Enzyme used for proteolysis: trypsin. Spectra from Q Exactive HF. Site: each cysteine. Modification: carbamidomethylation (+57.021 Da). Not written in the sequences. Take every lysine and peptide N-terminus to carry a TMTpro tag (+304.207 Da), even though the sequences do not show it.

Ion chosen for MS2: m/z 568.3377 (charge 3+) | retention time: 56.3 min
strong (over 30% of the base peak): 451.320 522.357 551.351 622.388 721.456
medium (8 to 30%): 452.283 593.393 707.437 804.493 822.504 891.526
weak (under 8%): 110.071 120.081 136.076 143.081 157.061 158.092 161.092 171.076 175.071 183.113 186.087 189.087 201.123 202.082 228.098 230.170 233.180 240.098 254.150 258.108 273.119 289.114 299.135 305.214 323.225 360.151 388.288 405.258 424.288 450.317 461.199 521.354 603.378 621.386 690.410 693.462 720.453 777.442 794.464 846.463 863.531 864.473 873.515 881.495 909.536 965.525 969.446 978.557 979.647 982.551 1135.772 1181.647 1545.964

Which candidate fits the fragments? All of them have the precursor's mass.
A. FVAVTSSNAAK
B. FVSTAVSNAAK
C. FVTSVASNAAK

Answer: A (FVAVTSSNAAK). The counts of b and y ions that match are 14 for A, 9 for B and 9 for C.

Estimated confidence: very high, 99%
Marked peaks: y1 at 451.320, y2 at 522.357, y3 at 593.393, y4 at 707.437, y5 at 794.464, y6 at 881.495, y7 at 982.551, b1 at 452.283, b2 at 551.351, b3 at 622.388, b4 at 721.456, b5 at 822.504, b6 at 909.536, b9 at 1181.647, y4-17 at 690.410, y5-17 at 777.442, y6-17 at 864.473, y7-17 at 965.525, b5-18 at 804.493, b6-18 at 891.526, b7-18 at 978.557, a1 at 424.288, a4 at 693.462, internal AA at 143.081, internal SS-18 at 157.061, internal NA-28 at 158.092, internal TS-28 at 161.092, internal TS-18 at 171.076, internal SS at 175.071, internal VT-18 at 183.113, internal NA at 186.087, internal TS at 189.087, internal VT at 201.123, internal SN at 202.082, internal SNA at 273.119, internal SSN at 289.114, internal SSNA at 360.151, imm(F) at 120.081, cleaved tag at 305.214